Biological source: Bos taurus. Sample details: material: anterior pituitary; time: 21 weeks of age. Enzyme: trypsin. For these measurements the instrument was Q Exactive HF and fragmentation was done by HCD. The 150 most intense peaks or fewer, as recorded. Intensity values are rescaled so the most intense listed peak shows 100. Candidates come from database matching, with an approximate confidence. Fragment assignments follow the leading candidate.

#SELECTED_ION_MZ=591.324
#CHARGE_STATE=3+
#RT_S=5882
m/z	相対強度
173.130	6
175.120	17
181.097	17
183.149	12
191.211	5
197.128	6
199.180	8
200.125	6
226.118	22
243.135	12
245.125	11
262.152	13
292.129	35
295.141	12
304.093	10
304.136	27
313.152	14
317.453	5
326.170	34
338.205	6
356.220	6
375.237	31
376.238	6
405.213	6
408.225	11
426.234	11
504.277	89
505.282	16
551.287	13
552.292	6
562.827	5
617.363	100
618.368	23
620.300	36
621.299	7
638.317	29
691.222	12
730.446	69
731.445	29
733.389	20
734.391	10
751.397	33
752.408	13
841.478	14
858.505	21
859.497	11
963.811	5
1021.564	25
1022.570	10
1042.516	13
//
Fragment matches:
mz,ion
175.120,y1
183.149,a2
226.118,internal PQ
243.135,internal IE
245.125,y2-NH3
262.152,y2
292.129,internal YQ
295.141,internal PQS-H2O
313.152,internal PQS
326.170,b3
338.205,internal LIE-H2O
356.220,internal LIE
375.237,y3
376.238,y3 13C
405.213,b4-H2O
426.234,internal PQSI
504.277,y4
505.282,y4 13C
551.287,b5
552.292,b5 13C
617.363,y5
618.368,y5 13C
620.300,b6-H2O
621.299,b6-H2O 13C
638.317,b6
730.446,y6
731.445,y6 13C
733.389,b7-H2O
734.391,b7-H2O 13C
751.397,b7
841.478,y7-NH3
858.505,y7
1021.564,y8
1022.570,y8 13C
1042.516,b9
Ranking: {"PLDPQSIYQLIEISR": "99%"}
Chemical formula: C80H130N20O25
Monoisotopic mass: 1770.9516 Da
Bonds covered: 11 of 14
Protein's organism: Bos taurus
Neutral mass: 1770.950 Da
Residues whose order the peaks leave open: P1-D3, P4-Q5